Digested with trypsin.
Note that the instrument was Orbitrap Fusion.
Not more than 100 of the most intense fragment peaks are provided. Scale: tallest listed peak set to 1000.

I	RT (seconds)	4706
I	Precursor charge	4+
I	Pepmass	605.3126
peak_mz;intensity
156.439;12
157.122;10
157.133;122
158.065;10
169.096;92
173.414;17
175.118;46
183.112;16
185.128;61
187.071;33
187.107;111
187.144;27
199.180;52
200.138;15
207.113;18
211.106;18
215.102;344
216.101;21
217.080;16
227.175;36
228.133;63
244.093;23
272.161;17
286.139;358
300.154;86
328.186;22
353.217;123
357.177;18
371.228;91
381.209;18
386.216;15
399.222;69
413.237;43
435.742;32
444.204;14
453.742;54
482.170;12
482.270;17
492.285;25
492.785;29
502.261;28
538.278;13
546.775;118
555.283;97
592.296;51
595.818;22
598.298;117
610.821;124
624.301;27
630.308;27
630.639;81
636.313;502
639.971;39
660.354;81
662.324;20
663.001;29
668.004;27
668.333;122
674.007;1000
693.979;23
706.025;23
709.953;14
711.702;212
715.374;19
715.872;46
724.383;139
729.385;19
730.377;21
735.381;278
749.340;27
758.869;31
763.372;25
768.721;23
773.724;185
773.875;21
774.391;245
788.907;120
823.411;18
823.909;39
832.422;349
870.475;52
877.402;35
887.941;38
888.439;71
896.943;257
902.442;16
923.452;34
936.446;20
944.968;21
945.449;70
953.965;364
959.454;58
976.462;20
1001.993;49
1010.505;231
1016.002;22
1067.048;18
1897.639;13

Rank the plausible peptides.
- VDAILNESEQVKGETFRPTER	99%

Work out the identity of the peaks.
157.133,int AI-CO
175.118,y1
185.128,int AI
187.071,int DA
187.107,a2
199.180,int IL-CO
200.138,int LN-CO
215.102,b2
217.080,int ES
227.175,int IL
228.133,int LN
244.093,int NE
286.139,b3
300.154,int DAI
357.177,int LNE
371.228,a4
381.209,b4-H2O
399.222,b4
413.237,int DAIL
453.742,y7++
502.261,y4
546.775,y9++
555.283,y14+++
598.298,y15+++
610.821,y10++
636.313,y16+++
660.354,y11++
674.007,y17+++
711.702,y18+++
715.374,y12-H2O++
715.872,y12-NH3++
724.383,y12++
735.381,y19+++
773.724,y20+++
788.907,y13++
823.411,y14-H2O++
823.909,y14-NH3++
832.422,y14++
887.941,y15-H2O++
888.439,y15-H2O++ isotope
896.943,y15++
944.968,y16-H2O++
945.449,y16-NH3++
953.965,y16++
1001.993,y17-NH3++
1010.505,y17++
1067.048,y18++